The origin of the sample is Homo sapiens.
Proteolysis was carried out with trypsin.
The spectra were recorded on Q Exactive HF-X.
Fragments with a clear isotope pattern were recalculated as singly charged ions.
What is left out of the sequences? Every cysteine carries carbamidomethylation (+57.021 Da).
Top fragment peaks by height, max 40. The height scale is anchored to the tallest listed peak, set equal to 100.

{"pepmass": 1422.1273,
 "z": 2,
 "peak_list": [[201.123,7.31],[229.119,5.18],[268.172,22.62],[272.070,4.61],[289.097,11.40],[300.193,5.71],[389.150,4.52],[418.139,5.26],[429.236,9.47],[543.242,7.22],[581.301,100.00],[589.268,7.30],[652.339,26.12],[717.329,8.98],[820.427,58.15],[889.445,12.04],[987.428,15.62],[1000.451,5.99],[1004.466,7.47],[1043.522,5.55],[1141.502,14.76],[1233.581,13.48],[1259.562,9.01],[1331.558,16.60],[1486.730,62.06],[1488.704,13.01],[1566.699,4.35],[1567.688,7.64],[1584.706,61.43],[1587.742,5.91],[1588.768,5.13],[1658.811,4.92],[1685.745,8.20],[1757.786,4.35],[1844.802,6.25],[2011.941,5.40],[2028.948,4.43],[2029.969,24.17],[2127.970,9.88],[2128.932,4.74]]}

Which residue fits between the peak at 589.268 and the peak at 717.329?
The residue matching the gap of 128.061 is glutamine (Q), residue mass 128.059.

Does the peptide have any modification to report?
Yes. Mods: phosphorylation on S20 and a heavy SILAC label on R28.

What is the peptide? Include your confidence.
SIVECQPDASATPGVGTADS[Phospho]PAAPTDSR[Label:13C(6)]
How sure: firm

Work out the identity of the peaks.
- 201.123: b2
- 229.119: int VE
- 268.172: y2
- 289.097: int CQ
- 300.193: b3
- 389.150: int VEC
- 418.139: int ECQ
- 429.236: b4
- 543.242: int PDASAT
- 581.301: y5
- 589.268: b5
- 652.339: y6
- 717.329: b6
- 820.427: y8
- 889.445: y9-H3PO4
- 987.428: y9
- 1000.451: b9
- 1233.581: y13-H3PO4
- 1259.562: b12
- 1331.558: y13
- 1486.730: y16-H3PO4
- 1566.699: y16-H2O
- 1567.688: y16-NH3
- 1584.706: y16
- 1658.811: y18-H3PO4
- 1685.745: y17
- 2028.948: y22-H3PO4

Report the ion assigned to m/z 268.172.
m/z 268.172 represents y2, namely the last 2 residues (SR), charge 1+.

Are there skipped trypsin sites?
No site was missed.

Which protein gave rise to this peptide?
Treslin (TICRR, Q7Z2Z1), residues 1394 to 1421.